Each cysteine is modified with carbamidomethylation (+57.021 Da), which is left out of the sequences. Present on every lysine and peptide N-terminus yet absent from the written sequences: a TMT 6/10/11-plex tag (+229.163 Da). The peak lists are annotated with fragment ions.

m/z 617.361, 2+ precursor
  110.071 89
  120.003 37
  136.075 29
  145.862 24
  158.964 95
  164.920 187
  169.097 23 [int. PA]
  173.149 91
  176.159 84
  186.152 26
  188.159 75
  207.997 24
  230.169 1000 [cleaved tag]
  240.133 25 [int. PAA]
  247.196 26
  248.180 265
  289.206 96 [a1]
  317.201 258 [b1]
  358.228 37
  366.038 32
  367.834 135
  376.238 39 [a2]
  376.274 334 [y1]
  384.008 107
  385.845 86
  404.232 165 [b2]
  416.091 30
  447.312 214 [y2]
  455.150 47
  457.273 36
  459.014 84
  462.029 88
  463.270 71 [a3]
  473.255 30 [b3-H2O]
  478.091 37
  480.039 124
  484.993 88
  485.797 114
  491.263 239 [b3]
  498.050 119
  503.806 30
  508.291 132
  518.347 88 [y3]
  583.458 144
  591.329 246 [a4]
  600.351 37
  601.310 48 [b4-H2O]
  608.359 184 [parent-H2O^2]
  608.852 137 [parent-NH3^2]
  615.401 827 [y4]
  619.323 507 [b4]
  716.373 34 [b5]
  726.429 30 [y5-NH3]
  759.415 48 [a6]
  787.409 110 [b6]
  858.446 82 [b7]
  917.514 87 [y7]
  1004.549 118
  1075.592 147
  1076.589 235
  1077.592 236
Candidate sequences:
1) SSSQPAAK 99%
Calculated mass: 1232.7130 Da
Backbone bonds with an ion: 7 of 7
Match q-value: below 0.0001
Source protein: Metastasis-associated protein MTA2 (Mta2, Q9R190)
Organism: Mus musculus
Precursor neutral mass: 1232.707 Da
Order not fixed by the main ion series: none

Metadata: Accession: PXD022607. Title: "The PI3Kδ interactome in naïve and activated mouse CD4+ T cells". The sample was obtained from Mus musculus. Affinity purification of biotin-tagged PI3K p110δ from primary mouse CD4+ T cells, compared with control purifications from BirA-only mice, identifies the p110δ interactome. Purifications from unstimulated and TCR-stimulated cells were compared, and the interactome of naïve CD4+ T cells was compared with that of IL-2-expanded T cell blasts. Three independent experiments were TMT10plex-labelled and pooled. Recorded for this sample: material: CD4+ T cell blasts; extract: streptavidin affinity purification; mixed: p110δ-AviTag vs control pull-down, unstimulated vs TCR-stimulated. Digestion protease: trypsin. Spectra from Q Exactive Plus, fragmentation method HCD.